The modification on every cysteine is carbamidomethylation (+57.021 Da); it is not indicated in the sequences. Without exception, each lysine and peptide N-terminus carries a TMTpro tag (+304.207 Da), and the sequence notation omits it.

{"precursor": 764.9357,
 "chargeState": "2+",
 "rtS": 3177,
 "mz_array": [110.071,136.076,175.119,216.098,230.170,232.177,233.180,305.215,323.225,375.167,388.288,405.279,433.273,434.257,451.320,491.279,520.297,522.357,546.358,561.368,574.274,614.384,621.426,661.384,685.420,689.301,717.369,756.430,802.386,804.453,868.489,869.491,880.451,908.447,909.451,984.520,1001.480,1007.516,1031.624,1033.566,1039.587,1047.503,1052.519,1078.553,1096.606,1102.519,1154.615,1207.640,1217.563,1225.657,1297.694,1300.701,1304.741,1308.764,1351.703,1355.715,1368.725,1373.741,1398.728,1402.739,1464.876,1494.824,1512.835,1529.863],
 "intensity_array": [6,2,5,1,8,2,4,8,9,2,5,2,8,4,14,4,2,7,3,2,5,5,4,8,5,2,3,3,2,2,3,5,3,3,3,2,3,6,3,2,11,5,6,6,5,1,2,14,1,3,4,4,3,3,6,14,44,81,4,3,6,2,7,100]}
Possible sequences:
- QLDSCVAK (0.90)
Monoisotopic mass: 1527.8576 Da; Error: -0.5 ppm; Bond coverage: 6 of 7; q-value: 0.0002; Organism: Rattus norvegicus; Neutral mass: 1527.857 Da
Peaks accounted for: {"451.320": "y1", "522.357": "y2", "621.426": "y3", "868.489": "y5", "1096.606": "y7", "433.273": "b1", "546.358": "b2", "661.384": "b3", "908.447": "b5", "1007.516": "b6", "1078.553": "b7", "405.279": "a1", "880.451": "a5", "756.430": "parent-NH3^2", "305.215": "tag ion"}

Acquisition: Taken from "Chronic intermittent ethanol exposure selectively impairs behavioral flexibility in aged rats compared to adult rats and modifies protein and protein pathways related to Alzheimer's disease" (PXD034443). The sample derives from Rattus norvegicus. Experimental condition: material: hippocampus; time: young adult (8 weeks old at start); tmt mix: ethanol gavage and water gavage rats; fraction: 3. The digestion used trypsin. The peptides were measured on Q Exactive HF.